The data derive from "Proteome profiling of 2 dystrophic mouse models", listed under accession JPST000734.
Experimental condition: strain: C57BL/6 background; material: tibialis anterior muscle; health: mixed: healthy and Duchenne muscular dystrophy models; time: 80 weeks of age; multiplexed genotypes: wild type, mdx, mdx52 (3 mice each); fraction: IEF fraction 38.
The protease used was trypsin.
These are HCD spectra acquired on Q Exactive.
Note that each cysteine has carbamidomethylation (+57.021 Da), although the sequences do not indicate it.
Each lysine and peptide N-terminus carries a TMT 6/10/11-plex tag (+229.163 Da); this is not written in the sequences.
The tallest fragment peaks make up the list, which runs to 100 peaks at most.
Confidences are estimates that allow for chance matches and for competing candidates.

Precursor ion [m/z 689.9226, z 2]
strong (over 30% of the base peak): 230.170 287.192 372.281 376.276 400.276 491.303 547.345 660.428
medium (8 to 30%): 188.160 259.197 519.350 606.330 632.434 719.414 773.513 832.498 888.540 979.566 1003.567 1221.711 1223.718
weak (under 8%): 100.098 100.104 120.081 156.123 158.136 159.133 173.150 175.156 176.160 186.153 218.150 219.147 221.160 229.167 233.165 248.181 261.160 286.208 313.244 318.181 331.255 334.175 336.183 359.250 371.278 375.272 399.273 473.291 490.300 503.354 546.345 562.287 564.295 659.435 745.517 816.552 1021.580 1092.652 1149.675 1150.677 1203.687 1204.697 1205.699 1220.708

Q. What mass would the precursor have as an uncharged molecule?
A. Applying (m/z − 1.00728) × 2 yields 1377.831 Da.

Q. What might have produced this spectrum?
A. GLFIIDDK [confident]

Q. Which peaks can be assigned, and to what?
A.
y1 +K: 376.276
y2 +D: 491.303
y3 +D: 606.330
y4 +I: 719.414
y5 +I: 832.498
y6 +F: 979.566
y7 +L: 1092.652
b1 +G: 287.192
b2 +L: 400.276
b3 +F: 547.345
b4 +I: 660.428
b5 +I: 773.513
b6 +D: 888.540
b7 +D: 1003.567
y1-NH3: 359.250
y2-H2O: 473.291
a1: 259.197
a2: 372.281
a3: 519.350
a4: 632.434
a5: 745.517
internal LF-CO: 233.165
internal LF: 261.160
imm(F): 120.081
whole tag: 230.170

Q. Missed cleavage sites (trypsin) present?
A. No site was missed.